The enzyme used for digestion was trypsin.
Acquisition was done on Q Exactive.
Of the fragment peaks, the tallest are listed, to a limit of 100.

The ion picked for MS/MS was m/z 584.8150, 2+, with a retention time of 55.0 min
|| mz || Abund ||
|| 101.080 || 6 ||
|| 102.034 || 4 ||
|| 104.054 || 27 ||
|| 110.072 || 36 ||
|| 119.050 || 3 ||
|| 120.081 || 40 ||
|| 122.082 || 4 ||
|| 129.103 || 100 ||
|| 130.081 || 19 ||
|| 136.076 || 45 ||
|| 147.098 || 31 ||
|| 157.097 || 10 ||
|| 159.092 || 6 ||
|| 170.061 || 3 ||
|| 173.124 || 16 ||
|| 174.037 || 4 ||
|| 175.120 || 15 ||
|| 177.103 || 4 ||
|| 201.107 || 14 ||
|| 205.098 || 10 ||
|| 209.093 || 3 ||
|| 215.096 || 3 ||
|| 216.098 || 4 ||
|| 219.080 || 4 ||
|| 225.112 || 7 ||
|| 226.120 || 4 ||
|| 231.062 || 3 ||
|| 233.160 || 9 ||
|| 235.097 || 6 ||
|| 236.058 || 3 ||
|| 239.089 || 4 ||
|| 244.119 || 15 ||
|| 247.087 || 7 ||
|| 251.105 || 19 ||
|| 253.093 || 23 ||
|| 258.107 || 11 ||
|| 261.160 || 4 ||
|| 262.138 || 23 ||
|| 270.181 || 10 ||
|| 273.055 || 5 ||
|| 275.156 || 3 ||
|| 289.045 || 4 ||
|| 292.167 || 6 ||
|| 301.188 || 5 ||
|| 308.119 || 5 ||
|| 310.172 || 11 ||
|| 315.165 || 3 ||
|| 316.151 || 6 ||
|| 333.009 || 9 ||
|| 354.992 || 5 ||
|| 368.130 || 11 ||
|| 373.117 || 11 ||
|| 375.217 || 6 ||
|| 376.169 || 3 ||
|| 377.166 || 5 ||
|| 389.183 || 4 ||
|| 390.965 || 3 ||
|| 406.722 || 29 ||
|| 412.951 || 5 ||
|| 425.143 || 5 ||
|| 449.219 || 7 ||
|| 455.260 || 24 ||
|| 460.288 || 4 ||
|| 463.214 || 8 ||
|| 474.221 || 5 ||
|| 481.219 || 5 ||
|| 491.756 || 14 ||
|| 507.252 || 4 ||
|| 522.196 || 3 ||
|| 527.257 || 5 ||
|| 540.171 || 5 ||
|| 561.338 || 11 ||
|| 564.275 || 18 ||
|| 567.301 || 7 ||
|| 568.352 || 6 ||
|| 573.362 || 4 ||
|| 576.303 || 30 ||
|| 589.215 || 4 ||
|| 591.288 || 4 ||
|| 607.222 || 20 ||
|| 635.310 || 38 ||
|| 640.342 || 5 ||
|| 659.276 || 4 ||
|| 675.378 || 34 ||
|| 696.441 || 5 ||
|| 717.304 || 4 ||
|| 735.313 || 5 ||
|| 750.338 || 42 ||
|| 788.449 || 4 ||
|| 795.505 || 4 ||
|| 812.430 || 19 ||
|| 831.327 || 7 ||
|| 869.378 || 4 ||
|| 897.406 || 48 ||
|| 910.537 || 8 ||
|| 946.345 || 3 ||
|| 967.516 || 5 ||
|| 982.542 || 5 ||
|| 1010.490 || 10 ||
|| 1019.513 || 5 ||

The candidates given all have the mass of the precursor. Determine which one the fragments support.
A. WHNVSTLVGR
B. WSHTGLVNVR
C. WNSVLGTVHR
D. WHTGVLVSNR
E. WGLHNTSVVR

E, peptide WGLHNTSVVR.

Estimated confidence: 99%
Labelled peaks: Imm-H = 110.072 | Imm-W = 159.092 | y1 = 175.120 | y7^2 = 406.722 | y4 = 460.288 | y5 = 561.338 | precursor-NH3^2 = 576.303 | y6 = 675.378 | y7 = 812.430 | y9 = 982.542